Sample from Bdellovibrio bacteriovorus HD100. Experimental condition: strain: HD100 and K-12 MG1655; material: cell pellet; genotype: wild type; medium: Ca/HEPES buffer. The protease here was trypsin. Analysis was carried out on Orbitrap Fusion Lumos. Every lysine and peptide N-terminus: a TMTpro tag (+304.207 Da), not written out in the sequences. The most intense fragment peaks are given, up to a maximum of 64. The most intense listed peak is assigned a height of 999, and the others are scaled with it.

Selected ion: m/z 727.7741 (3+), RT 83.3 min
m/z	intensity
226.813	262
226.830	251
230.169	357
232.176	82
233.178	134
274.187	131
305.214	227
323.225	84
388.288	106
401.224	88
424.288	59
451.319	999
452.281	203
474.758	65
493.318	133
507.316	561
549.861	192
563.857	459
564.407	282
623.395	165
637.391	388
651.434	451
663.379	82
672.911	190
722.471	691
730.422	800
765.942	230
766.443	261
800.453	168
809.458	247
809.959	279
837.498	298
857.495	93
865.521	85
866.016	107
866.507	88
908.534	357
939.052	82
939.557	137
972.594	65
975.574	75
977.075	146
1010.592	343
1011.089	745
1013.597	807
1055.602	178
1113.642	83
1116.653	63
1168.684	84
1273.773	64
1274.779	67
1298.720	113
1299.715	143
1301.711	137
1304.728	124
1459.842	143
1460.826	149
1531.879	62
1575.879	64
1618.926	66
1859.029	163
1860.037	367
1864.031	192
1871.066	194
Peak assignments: 305.21 is intact tag | 424.29 is a1 | 451.32 is y1 | 452.28 is b1 | 507.32 is b3^2 | 563.86 is b4^2 | 564.41 is y2 | 637.39 is b5^2 | 651.43 is y3 | 672.91 is b6^2 | 722.47 is y4 | 730.42 is b7^2 | 765.94 is b8^2 | 766.44 is b8^2+i | 800.45 is b9-H2O^2 | 809.46 is b9^2 | 809.96 is b9^2+i | 837.50 is y5 | 865.52 is y10^2 | 866.02 is y10^2+i | 908.53 is y6 | 1055.60 is y7 | 1168.68 is y8 | 1273.77 is b5 | 1274.78 is b5+i | 1459.84 is b7
Best match: FKELFADASIK
Est. probability: 0.99
Alternative assignments: n/a
Modifications: only the fixed ones | Mass error: -1.0 ppm | Share of listed intensity explained: 54% | Backbone bonds with an ion: 9 of 10 | From protein: Superoxide dismutase (B9G79_07175, A0A1Z3N7C8) | Organism: Bdellovibrio bacteriovorus | Measured neutral mass: 2180.300 Da | Order not fixed by the main ion series: K2-E3